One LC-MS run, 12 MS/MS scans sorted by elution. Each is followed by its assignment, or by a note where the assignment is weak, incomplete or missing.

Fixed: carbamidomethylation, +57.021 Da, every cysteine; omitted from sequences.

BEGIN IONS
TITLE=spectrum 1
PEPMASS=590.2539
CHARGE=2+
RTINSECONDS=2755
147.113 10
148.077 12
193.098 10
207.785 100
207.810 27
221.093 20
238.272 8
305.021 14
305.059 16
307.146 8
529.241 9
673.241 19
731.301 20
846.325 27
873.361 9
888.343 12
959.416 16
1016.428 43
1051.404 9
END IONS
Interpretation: YGLDSDLSCK, carrying a sodium ion in place of a proton (+21.982 Da) at an undetermined site
Confidence: very likely, 90%
Marked peaks:
147.11  y1
193.10  a2
221.09  b2
307.15  y2
673.24  b6
731.30  y6
846.33  y7
873.36  b8
959.42  y8
1016.43  y9

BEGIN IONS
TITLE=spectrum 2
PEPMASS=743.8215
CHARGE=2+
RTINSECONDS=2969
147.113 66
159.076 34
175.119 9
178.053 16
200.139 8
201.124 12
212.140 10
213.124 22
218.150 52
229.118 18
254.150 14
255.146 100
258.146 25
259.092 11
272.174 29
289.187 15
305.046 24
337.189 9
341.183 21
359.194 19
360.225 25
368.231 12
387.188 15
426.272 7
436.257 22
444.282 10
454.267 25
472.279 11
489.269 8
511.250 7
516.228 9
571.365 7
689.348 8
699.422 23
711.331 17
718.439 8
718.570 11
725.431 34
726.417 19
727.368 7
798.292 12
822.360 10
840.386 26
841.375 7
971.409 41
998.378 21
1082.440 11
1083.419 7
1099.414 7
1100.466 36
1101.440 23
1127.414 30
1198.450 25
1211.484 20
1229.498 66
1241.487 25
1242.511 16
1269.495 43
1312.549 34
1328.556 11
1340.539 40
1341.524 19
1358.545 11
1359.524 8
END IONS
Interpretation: SAVEEMEAEEAAAK and a sodium ion in place of a proton (+21.982 Da), position not fixed by the fragments
Confidence: very likely, 90%
Marked peaks:
147.11  y1
159.08  b2
200.14  y2-18
201.12  y2-17
218.15  y2
229.12  int(VE)
258.15  b3
259.09  int(EE)
289.19  y3
359.19  a4
360.23  y4
387.19  b4
489.27  y5
516.23  b5
689.35  y7
798.29  b7
822.36  y8-18
840.39  y8
971.41  y9
998.38  b9
1082.44  y10-18
1083.42  y10-17
1100.47  y10
1127.41  b10
1198.45  b11
1211.48  y11-18
1229.50  y11
1269.50  b12
1328.56  y12
1340.54  b13

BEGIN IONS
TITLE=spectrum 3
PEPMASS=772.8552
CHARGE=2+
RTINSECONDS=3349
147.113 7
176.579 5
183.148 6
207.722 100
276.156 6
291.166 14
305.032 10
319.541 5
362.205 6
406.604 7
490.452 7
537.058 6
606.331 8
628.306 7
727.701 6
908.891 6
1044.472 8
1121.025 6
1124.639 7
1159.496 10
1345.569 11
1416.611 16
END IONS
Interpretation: KAADDTWEPFASGK with a sodium ion in place of a proton (+21.982 Da); the site is not settled
Confidence: very likely, 90%
Marked peaks:
147.11  y1
291.17  y3
362.21  y4
606.33  y6
1044.47  y9
1159.50  y10
1345.57  y12
1416.61  y13

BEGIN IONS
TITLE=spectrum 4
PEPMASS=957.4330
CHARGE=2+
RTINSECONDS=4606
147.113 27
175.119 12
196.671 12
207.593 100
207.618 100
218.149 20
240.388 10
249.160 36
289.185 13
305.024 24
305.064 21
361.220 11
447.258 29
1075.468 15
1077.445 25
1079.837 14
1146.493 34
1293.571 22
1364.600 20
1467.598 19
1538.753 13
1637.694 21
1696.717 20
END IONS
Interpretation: LYGSEAFATDFQDSAAAK with a sodium ion in place of a proton (+21.982 Da) (unlocalised)
Confidence: very likely, 90%
Marked peaks:
147.11  y1
218.15  y2
249.16  a2
289.19  y3
447.26  y5
1075.47  y10
1077.45  b10
1146.49  y11
1293.57  y12
1364.60  y13
1467.60  b13
1637.69  y16
1696.72  b16

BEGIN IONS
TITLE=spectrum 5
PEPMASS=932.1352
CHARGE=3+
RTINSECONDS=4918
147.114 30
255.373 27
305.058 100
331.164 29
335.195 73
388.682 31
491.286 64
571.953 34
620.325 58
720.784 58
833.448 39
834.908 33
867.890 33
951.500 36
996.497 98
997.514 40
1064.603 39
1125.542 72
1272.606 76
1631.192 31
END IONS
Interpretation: KHVWLGETINAGSQFEYNVEGVTSK with an M+1 precursor
Confidence: very likely, 90%
Modifications: none
Molecular formula: C125H189N33O40
Share of listed intensity explained: 58%
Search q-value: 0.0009
Marked peaks:
147.11  y1
335.20  y3
491.29  y5
620.33  y6
833.45  y8
951.50  b8
996.50  y9
1064.60  b9
1125.54  y10
1272.61  y11

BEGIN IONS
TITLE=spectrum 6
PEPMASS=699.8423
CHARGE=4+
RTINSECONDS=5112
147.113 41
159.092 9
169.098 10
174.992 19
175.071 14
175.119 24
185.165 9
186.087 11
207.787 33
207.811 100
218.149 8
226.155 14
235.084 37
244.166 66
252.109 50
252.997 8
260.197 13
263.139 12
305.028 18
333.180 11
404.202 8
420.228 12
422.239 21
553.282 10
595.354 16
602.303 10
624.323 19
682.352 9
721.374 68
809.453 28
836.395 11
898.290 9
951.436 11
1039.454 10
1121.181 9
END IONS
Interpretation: NHPVATLMATGHPMVISSDDPAMFGAK with an M+1 precursor
Confidence: very likely, 90%
Modifications: none
Molecular formula: C121H191N33O37S3
Share of listed intensity explained: 38%
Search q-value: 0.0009
Marked peaks:
147.11  y1
218.15  y2
235.08  b2-17
252.11  b2
422.24  y4
553.28  y5
602.30  b6-18
624.32  y6
721.37  y7
836.40  y8
951.44  y9

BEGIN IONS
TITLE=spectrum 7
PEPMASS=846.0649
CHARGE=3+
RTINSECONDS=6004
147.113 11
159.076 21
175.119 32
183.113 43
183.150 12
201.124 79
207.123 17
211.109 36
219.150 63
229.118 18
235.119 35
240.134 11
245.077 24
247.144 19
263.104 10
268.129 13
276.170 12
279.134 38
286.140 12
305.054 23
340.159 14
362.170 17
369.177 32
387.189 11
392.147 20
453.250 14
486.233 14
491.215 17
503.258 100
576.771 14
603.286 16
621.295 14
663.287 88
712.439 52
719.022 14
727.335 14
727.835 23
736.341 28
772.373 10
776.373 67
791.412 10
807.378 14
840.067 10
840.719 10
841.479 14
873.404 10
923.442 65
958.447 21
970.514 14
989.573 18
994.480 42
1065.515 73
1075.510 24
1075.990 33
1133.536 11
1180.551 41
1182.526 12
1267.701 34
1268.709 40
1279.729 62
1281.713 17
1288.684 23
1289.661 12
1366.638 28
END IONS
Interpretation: EVGTPHGIILDSVDAAFICPGSSR, carrying a calcium ion in place of two protons (+37.947 Da) at an undetermined site
Confidence: very likely, 90%
Marked peaks:
159.08  int(GT)
175.12  y1
201.12  a2
207.12  int(PH-28)
211.11  b2-18
229.12  b2
235.12  int(PH)
268.13  b3-18
286.14  b3
369.18  b4-18
387.19  b4
486.23  y5-17
503.26  y5
576.77  b11-18(2+)
603.29  b6-18
621.30  b6
663.29  y6
727.34  b14-18(2+)
727.84  b14-18(2+) iso1
736.34  b14(2+)
776.37  y7
791.41  b8
807.38  b16(2+)
840.07  precursor-18(3+)
873.40  y16(2+)
923.44  y8
958.45  y18(2+)
994.48  y9
1065.52  y10
1075.51  y20(2+)
1180.55  y11
1366.64  y13

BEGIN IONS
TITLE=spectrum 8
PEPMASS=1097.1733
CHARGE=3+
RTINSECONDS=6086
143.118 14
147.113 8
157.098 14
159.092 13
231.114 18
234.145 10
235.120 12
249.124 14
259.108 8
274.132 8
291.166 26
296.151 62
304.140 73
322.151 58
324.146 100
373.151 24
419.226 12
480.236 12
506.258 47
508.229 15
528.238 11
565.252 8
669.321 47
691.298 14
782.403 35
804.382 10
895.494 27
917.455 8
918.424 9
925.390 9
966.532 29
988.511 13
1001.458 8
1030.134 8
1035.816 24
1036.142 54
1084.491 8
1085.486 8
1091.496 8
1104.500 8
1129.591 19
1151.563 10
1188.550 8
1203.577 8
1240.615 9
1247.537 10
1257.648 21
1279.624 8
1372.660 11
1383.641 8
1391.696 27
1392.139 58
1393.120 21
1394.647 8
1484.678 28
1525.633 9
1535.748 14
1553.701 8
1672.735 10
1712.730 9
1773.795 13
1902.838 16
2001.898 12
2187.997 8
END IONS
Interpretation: SPHWGSTYSVSVVETDYDQYALLYSQGSK, carrying a sodium ion in place of a proton (+21.982 Da) at an undetermined site
Confidence: very likely, 90%
Marked peaks:
147.11  y1
157.10  a2
159.09  imm. W
234.15  y2
235.12  int(PH)
291.17  y3
296.15  int(HW-28)
304.14  b3-18
322.15  b3
324.15  int(HW)
419.23  y4
480.24  a4
506.26  y5
508.23  b4
565.25  b5
669.32  y6
782.40  y7
895.49  y8
966.53  y9
1001.46  y17(2+)
1084.49  b10-18
1085.49  b10-18 iso1
1091.50  precursor-17(3+)
1129.59  y10
1240.62  y11-17
1257.65  y11
1394.65  y12
1484.68  y26(2+)
1672.74  y14
1773.80  y15
1902.84  y16
2001.90  y17
2188.00  y19

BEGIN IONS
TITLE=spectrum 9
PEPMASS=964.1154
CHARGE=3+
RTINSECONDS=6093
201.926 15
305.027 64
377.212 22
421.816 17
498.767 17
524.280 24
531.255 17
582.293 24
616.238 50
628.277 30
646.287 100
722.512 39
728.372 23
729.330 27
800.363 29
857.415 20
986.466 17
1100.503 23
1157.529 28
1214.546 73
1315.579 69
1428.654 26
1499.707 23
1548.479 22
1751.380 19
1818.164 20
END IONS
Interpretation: M(+15.99)GPSSAVPGDSMQLAITAGNEEGFFTTR with an M+3 precursor
Confidence: likely, 80%
Other candidates: MGP(+15.99)SSAVPGDSMQLAITAGNEEGFFTTR with an M+3 precursor (long shot, 5%)
Localization is not certain.
Marked peaks (first sequence):
377.21  y3
524.28  y4
582.29  b7-64
616.24  int(PGDSMQ)
628.28  b7-18
646.29  b7
728.37  y6
800.36  b9
857.42  y7
986.47  y8
1100.50  y9
1157.53  y10

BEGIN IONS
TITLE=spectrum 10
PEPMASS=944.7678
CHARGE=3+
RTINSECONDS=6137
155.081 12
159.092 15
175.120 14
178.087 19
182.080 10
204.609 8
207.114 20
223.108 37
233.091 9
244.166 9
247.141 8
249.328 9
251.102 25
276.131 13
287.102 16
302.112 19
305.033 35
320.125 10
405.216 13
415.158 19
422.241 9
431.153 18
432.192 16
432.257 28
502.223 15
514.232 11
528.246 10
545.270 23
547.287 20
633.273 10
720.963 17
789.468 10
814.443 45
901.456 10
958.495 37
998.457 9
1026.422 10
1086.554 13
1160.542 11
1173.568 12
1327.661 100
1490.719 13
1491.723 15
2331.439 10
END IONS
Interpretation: YSFDGLDLDWEYPGSQGSPAVDKER with an M+1 precursor
Confidence: near certain, 99%
Modifications: none
Molecular formula: C126H179N31O44
Share of listed intensity explained: 56%
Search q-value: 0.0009
Marked peaks:
155.08  int(PG)
159.09  imm. W
175.12  y1
223.11  a2
233.09  b2-18
251.10  b2
302.11  int(DW)
320.13  int(FDG)
431.15  int(DWE)
432.26  y3
547.29  y4
814.44  y7
958.50  y9
1086.55  y10
1173.57  y11
1327.66  y13
1490.72  y14
1491.72  y14 iso1

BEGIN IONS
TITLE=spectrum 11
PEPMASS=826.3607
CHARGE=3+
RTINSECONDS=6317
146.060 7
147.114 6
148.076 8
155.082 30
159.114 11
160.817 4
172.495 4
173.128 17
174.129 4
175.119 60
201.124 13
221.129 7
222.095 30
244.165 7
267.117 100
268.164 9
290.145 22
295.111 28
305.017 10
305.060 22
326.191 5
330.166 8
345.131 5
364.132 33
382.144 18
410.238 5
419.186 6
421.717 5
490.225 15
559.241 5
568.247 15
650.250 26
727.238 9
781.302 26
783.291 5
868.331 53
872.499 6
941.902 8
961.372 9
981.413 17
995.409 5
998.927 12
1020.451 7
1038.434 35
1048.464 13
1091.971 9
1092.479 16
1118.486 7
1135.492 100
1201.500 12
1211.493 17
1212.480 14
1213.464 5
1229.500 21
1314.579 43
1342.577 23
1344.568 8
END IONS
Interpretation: unidentified

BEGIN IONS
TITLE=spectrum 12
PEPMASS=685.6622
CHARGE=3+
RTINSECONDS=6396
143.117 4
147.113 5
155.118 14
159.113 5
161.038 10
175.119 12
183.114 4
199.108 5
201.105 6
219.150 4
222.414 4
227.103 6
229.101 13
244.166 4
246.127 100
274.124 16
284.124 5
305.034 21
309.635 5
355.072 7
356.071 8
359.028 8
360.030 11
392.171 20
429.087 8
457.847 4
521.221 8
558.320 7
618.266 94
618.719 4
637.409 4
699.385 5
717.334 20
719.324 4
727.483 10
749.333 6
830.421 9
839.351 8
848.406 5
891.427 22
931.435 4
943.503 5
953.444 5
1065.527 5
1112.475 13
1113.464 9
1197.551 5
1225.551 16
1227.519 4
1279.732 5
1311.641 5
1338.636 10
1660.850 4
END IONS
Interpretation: CLPGEFVSEALLVPEGCR and a sodium ion in place of a proton (+21.982 Da), position not fixed by the fragments
Confidence: toss-up, 40%
Marked peaks:
175.12  y1
199.11  int(PE-28)
227.10  int(PE)
246.13  a2
274.12  b2
284.12  int(PEG)
309.64  y5(2+)
392.17  y3
618.27  y5
717.33  y6
830.42  y7
891.43  y16(2+)
943.50  y8
1112.48  b10
1197.55  a11
1225.55  b11
1338.64  b12

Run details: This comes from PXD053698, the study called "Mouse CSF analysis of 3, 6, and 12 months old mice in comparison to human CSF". Organisms in this study: Homo sapiens and Mus musculus. Recorded for this sample: clinical group: no history of neurological disease; material: cerebrospinal fluid. Protease for the digest: trypsin. Note that the data were acquired on Q Exactive with HCD fragmentation.